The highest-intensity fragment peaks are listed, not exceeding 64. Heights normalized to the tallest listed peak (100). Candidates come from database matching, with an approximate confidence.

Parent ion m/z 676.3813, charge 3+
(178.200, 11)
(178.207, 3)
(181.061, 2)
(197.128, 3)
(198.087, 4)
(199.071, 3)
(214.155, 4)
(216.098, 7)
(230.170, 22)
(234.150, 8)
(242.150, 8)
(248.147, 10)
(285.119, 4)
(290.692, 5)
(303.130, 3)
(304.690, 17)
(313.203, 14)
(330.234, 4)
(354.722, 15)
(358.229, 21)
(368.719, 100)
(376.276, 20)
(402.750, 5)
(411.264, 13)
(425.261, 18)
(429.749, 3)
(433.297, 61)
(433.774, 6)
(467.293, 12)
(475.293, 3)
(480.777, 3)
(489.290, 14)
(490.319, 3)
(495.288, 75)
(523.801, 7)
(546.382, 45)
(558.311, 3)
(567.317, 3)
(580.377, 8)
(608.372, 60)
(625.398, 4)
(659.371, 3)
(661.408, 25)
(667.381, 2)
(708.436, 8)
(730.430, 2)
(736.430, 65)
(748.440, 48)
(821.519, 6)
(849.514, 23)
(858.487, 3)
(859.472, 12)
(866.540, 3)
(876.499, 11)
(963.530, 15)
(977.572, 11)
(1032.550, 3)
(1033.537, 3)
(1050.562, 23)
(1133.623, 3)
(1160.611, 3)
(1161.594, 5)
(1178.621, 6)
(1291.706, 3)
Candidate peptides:
* [TMT6plex]-QHLQIQSSQSDLGK[TMT6plex] (0.99)
Modified residues: a TMT 6/10/11-plex tag on the N-terminus and a TMT 6/10/11-plex tag on K14 | Formula: C81[13C]8H149N23[15N]2O28 | Calculated monoisotopic mass: 2026.1213 Da | Precursor error: +0.4 ppm | Matched intensity: 88% | Protein match: Glycine N-acyltransferase-like protein Keg1 (Keg1, Q9DCY0) | Organism: Mus musculus | Measured neutral mass: 2026.122 Da
Peak annotations: y1 at 376.276, y2 at 433.297, y3 at 546.382, y4 at 661.408, y5 at 748.440, y6 at 876.499, y7 at 963.530, y8 at 1050.562, y9 at 1178.621, y10 at 1291.706, b1 at 358.229, b2 at 495.288, b2^2 at 248.147, b3 at 608.372, b3^2 at 304.690, b4 at 736.430, b4^2 at 368.719, b5 at 849.514, b5^2 at 425.261, b6 at 977.572, b6^2 at 489.290, y5-18 at 730.430, y6-18 at 858.487, y6-17 at 859.472, y6-18^2 at 429.749, y8-18 at 1032.550, y8-17 at 1033.537, y9-18 at 1160.611, y9-17 at 1161.594, b6-17^2 at 480.777, b7-18^2 at 523.801, b8-18 at 1133.623, b8-18^2 at 567.317, a1 at 330.234, a2 at 467.293, a3 at 580.377, a4 at 708.436, a5 at 821.519, internal QS-18 at 198.087, internal LQ-28 at 214.155, internal QS at 216.098, internal LQ at 242.150, internal QSS-18 at 285.119, internal QSS at 303.130, tag ion at 230.170

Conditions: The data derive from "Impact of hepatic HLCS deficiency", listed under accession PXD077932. Material from Mus musculus was analysed. Recorded for this sample: run type: fraction series; material: liver; genotype: Hlcs floxed; time: 24 h fasted; tmt mix: eGFP-injected control and iCre-injected Hlcs liver knockout; fraction: 2. Proteins were proteolysed with trypsin. Data were collected with HCD fragmentation on Orbitrap Fusion Lumos.